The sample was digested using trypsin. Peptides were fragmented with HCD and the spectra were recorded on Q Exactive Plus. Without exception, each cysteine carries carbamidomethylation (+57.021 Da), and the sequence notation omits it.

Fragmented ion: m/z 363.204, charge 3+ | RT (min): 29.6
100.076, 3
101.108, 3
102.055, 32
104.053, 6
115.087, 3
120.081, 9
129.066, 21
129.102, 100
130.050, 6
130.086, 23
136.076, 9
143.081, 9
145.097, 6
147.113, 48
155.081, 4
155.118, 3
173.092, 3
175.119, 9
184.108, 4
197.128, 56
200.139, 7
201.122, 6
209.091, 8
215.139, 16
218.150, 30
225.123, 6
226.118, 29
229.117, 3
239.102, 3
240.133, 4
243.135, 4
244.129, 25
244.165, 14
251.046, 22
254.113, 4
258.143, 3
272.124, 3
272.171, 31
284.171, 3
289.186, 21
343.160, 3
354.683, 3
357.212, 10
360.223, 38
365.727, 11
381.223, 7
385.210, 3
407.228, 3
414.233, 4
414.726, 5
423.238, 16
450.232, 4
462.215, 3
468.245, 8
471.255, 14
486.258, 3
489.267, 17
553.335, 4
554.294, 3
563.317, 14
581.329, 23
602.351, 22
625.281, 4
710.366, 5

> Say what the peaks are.
147.113 → y(1) +K
218.150 → y(2) +A
289.186 → y(3) +A
145.097 → y(3) 2+
360.223 → y(4) +A
489.267 → y(5) +E
602.351 → y(6) +L
365.727 → y(7) 2+ +K
423.238 → y(8) 2+ +D
243.135 → b(2) +EI
486.258 → b(4) +DK
471.255 → b(9) 2+
129.102 → y(1)-H2O
130.086 → y(1)-NH3
200.139 → y(2)-H2O
201.122 → y(2)-NH3
357.212 → y(7)-NH3 2+
414.233 → y(8)-H2O 2+
414.726 → y(8)-NH3 2+
225.123 → b(2)-H2O
468.245 → b(4)-H2O
581.329 → b(5)-H2O
710.366 → b(6)-H2O
102.055 → a(1)
215.139 → a(2)
115.087 → internal AA-CO
143.081 → internal AA
229.117 → internal ID
244.129 → internal DK
254.113 → internal EAA-H2O
272.124 → internal EAA
343.160 → internal EAAA
385.210 → internal LEAA
101.108 → imm K

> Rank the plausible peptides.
{"EIDKLEAAAK": "99%"}

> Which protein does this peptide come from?
cysteine--tRNA ligase (AXG93_2015s1170, A0A176W2Y4), residues 826 to 835; it is shared, with other genes numbering 1.

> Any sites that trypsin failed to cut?
1 in total, after K4.

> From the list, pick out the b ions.
b2, b4 and b9.